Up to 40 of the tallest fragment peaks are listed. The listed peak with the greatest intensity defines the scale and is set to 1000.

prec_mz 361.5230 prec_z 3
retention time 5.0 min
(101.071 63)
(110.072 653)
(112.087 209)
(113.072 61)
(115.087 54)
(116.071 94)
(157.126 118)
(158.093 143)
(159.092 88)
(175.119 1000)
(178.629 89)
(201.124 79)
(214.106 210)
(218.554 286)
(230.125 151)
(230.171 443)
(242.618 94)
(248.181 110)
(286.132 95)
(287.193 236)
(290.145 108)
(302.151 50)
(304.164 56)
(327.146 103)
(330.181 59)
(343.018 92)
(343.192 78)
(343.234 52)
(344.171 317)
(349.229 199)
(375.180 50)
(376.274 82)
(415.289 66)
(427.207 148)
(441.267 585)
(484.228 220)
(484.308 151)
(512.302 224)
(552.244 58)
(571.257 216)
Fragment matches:
m/z 175.12: y1
m/z 290.15: y2
m/z 427.21: y3
m/z 214.11: y3^2+
m/z 484.23: y4
m/z 242.62: y4^2+
m/z 571.26: y5
m/z 286.13: y5^2+
m/z 287.19: b1
m/z 441.27: b3
m/z 512.30: b4
m/z 158.09: y1-NH3
m/z 484.31: a4
m/z 110.07: Imm-H
m/z 112.09: Imm-R-NH3
m/z 230.17: whole tag
What it could be:
#1 (tmt)-GPGASGHDR, almost certain, 99%
Mods: a TMT 6/10/11-plex tag on the N-terminus
Backbone bonds with an ion: 7 of 8
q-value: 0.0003
Order not fixed by the main ion series: P2-G3

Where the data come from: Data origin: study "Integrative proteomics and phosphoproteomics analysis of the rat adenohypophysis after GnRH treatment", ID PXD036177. This sample is of Rattus norvegicus origin. Experimental condition: material: adenohypophysis; multiplexed conditions: negative control and GnRH (gonadorelin) treated. Digestion protease: trypsin. Instrument = Q Exactive HF; fragmentation = HCD.